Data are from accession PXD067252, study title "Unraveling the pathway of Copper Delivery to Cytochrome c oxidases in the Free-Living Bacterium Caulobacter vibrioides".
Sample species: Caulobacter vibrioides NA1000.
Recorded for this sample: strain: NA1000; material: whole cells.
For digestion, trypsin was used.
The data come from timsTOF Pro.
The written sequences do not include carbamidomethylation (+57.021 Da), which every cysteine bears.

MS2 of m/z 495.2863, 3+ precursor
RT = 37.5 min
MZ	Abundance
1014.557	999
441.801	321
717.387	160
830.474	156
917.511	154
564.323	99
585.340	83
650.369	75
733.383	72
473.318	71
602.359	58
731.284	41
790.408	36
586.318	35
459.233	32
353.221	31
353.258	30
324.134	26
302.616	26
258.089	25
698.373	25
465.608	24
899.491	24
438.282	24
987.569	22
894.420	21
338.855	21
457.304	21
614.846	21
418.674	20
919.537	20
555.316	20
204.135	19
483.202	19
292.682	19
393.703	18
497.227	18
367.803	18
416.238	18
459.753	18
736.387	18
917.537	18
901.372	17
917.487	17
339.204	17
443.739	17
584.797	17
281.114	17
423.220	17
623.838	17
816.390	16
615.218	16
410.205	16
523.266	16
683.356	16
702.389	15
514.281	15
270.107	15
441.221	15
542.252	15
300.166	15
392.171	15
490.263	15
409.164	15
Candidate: ALATLPSLDELRGK
Confidence in the match: very strong, 99%
PTMs: none
Elemental formula: C65H114N18O21
Error: -2.4 ppm
Backbone bonds with an ion: 10 of 13
Taxon: Caulobacter vibrioides
Precursor neutral mass: 1482.837 Da
Order not shown by the fragments: A1-L2, L11-R12, G13-K14
What each peak is: 1014.557 is y9 | 717.387 is y6 | 830.474 is y7 | 917.511 is y8 | 564.323 is y10++ | 585.340 is y5-NH3 | 650.369 is y12++ | 473.318 is y4 | 602.359 is y5 | 899.491 is y8-H2O | 614.846 is y11++ | 555.316 is y10-H2O++ | 204.135 is y2 | 292.682 is y5-H2O++ | 339.204 is b4-H2O